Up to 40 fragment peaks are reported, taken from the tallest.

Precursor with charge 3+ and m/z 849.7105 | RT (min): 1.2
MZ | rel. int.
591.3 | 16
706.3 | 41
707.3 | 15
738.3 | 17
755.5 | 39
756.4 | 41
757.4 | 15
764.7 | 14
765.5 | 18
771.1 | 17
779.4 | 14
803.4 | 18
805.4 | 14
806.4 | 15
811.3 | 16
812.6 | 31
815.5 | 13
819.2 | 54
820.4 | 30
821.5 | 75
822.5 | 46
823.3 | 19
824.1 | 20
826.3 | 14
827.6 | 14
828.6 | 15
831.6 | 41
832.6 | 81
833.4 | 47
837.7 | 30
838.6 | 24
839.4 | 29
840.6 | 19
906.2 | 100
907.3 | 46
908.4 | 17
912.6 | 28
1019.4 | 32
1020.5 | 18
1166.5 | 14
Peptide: LVM(ox)SC(cam)MTPATDGTFISIDDEEAK
Match confidence: 50%
Other candidates: LVMSC(cam)M(ox)TPATDGTFISIDDEEAK, 40%
Explained peaks for the leading candidate:
  591.3 y5+
  706.3 y6+
  707.3 y6+ iso1
  738.3 b6+
  764.7 b14++
  771.1 y14++
  806.4 y15++
  811.3 a7+
  812.6 b15-H2O++
  819.2 y7+
  821.5 b15++
  839.4 b7+
  840.6 b7+ iso1
  906.2 y8+
  907.3 y8+ iso1
  912.6 b17-H2O++
  1019.4 y9+
  1020.5 y9+ iso1
  1166.5 y10+

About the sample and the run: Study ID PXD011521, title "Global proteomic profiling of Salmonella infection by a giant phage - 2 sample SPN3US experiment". Peptides were produced with trypsin as the protease. Instrument = LTQ Orbitrap Velos. Fragment m/z values are accurate only to about 0.5.